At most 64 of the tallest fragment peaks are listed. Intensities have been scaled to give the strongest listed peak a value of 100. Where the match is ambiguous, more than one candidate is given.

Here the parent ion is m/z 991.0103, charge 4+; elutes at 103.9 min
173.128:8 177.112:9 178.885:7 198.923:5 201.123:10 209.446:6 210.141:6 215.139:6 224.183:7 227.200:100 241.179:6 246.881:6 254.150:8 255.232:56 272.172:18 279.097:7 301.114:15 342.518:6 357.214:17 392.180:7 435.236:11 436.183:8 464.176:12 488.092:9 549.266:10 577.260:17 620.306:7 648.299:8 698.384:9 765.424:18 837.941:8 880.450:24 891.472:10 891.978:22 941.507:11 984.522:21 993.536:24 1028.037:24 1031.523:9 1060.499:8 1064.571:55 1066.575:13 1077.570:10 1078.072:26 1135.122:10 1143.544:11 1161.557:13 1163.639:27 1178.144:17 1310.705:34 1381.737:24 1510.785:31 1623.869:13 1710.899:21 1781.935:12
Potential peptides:
1. GQDYIAGNQLTIADFSLVSSVASLEAFVALDTTKYPR, probability 0.99
Formula: C178H278N44O58 | Precursor mass error: -0.9 ppm | Matched intensity: 59% | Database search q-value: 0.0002 | Species: Drosophila melanogaster | Precursor neutral mass: 3960.012 Da
Interpreted peaks: 173.128 is internal-SL-CO; 201.123 is internal-SL; 215.139 is internal-LT; 272.172 is y2; 279.097 is internal-DY; 301.114 is b3; 392.180 is internal-DYI; 435.236 is y3; 436.183 is a4; 464.176 is b4; 549.266 is a5; 577.260 is b5; 620.306 is a6; 648.299 is b6; 765.424 is y6; 880.450 is y7; 891.472 is y16 2+; 984.522 is y18 2+; 993.536 is y8; 1028.037 is y19 2+; 1060.499 is b10; 1064.571 is y9; 1077.570 is y20 2+; 1143.544 is b11-H2O; 1161.557 is b11; 1163.639 is y10; 1310.705 is y11; 1381.737 is y12; 1510.785 is y13; 1623.869 is y14; 1710.899 is y15; 1781.935 is y16

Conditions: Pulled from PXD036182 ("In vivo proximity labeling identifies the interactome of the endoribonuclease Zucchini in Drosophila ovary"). The analysed material came from Drosophila melanogaster. Recorded for this sample: material: ovary; extract: streptavidin-enriched biotinylated peptides. The proteins underwent trypsin digestion. Data were collected with HCD fragmentation on Orbitrap Eclipse.